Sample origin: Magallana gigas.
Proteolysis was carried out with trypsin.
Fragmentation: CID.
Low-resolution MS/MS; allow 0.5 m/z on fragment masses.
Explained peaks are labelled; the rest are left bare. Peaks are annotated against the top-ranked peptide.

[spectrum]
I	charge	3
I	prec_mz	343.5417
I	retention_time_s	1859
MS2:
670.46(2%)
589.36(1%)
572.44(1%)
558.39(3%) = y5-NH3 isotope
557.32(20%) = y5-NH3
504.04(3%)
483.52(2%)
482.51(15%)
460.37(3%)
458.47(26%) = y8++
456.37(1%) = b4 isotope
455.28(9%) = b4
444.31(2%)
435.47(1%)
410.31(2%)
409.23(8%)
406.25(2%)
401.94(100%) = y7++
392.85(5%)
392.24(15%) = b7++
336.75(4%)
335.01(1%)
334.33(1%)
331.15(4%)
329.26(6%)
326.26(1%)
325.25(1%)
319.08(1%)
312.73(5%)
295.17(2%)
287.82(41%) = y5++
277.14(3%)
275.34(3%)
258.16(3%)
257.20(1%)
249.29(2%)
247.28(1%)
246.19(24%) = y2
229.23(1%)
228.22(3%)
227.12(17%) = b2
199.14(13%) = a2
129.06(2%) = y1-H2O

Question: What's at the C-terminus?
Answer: Lysine, K.

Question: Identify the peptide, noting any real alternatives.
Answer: ILLDGRDVK (0.98)

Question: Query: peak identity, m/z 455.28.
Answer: The ion b4 gives the peak at m/z 455.28; it corresponds to the first 4 residues (ILLD), charge 1+.

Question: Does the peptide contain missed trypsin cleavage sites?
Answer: 1 skipped, after R6.

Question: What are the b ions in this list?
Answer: b2, b4 and b7.